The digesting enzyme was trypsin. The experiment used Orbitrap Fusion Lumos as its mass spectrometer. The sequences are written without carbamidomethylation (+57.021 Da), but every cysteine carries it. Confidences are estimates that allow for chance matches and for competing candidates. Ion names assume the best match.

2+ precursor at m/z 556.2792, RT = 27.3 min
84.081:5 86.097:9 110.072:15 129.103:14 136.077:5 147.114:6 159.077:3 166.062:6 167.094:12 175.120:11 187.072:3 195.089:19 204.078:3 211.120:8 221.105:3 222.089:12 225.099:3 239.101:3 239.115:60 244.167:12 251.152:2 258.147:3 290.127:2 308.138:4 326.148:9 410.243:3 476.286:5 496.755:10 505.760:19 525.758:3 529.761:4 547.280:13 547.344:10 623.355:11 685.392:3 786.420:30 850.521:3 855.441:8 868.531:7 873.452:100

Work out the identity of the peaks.
175.120 y1 +R, 476.286 y4 +STL, 623.355 y5 +F, 786.420 y6 +Y, 873.452 y7 +S, 505.760 y8(2+) +H, 239.115 b2 +TH, 326.148 b3 +S, 855.441 y7-18, 496.755 y8-18(2+), 221.105 b2-18, 308.138 b3-18, 211.120 a2, 547.280 p-18(2+), 225.099 internal HS, 86.097 immonium L/I, 110.072 immonium H, 136.077 immonium Y

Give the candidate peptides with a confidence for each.
THSYFSTLR [very strong, 99%]